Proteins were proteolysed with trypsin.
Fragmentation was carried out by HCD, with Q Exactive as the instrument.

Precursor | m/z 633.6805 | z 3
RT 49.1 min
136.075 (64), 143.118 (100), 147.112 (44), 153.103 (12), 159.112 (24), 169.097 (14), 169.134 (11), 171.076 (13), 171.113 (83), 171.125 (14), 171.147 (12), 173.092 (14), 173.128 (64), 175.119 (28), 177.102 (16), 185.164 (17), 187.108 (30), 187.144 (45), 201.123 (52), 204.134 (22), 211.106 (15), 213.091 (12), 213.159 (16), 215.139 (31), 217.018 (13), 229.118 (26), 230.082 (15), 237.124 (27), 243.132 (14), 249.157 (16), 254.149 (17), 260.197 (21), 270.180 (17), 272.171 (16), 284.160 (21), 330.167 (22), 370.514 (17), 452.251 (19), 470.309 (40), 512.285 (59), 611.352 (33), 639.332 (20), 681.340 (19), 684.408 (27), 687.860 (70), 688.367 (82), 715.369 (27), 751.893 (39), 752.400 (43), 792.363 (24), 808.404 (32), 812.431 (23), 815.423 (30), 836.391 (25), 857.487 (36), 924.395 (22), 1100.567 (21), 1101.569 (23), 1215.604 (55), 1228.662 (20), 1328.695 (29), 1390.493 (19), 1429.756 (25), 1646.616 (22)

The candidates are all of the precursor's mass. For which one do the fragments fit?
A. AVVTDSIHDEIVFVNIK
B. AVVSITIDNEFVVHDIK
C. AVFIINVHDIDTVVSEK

Option B. Match counts for b and y ions: 5 for A, 13 for B and 3 for C.

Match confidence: near certain, 99%
Interpreted peaks:
* 143.118 = a2
* 147.112 = y1
* 153.103 = b2-H2O
* 171.113 = b2
* 260.197 = y2
* 270.180 = b3
* 330.167 = int. TID
* 512.285 = y4
* 611.352 = y5
* 715.369 = y12 2+
* 815.423 = y14 2+
* 857.487 = y7
* 1100.567 = y9
* 1101.569 = y9 M+1
* 1215.604 = y10
* 1328.695 = y11
* 1429.756 = y12